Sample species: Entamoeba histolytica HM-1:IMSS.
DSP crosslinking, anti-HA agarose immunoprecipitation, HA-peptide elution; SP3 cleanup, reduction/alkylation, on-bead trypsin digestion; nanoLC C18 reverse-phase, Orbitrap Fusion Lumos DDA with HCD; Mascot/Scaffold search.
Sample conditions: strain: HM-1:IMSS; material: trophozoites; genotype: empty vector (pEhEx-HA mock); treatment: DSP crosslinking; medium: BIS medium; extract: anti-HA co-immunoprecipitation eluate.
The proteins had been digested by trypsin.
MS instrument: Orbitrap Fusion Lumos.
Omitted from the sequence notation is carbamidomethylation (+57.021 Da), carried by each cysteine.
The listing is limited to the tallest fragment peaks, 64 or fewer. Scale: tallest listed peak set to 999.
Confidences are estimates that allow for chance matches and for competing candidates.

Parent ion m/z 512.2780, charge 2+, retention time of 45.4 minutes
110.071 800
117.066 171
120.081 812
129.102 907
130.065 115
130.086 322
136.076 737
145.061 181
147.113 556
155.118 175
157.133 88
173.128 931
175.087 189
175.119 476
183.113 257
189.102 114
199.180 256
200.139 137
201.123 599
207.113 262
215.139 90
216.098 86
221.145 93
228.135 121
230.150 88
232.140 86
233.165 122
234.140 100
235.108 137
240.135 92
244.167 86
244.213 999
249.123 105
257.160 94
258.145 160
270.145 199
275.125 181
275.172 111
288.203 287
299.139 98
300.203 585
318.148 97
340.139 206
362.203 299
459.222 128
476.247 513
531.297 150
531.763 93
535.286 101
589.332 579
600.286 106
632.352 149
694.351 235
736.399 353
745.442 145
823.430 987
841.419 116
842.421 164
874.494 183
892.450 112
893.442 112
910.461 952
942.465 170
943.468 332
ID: LSSFLNSQK (99%)
PTMs: none; Formula: C45H74N12O15; Mass error: +1.7 ppm; Share of listed intensity explained: 53%; Bonds covered: 8 of 8; Source protein: Uncharacterized protein (EHI_135800, C4M969); Residues: 158-166; Species: Entamoeba histolytica
Annotation: 120.081 -> imm(F); 129.102 -> y1-18; 130.086 -> y1-17; 147.113 -> y1; 173.128 -> a2; 183.113 -> b2-18; 200.139 -> internal LN-28; 201.123 -> b2; 207.113 -> internal SF-28; 216.098 -> internal SQ; 228.135 -> internal LN; 235.108 -> internal SF; 257.160 -> y2-18; 258.145 -> y2-17; 270.145 -> b3-18; 275.172 -> y2; 362.203 -> y3; 459.222 -> y4-17; 476.247 -> y4; 589.332 -> y5; 736.399 -> y6; 823.430 -> y7; 892.450 -> y8-18; 893.442 -> y8-17; 910.461 -> y8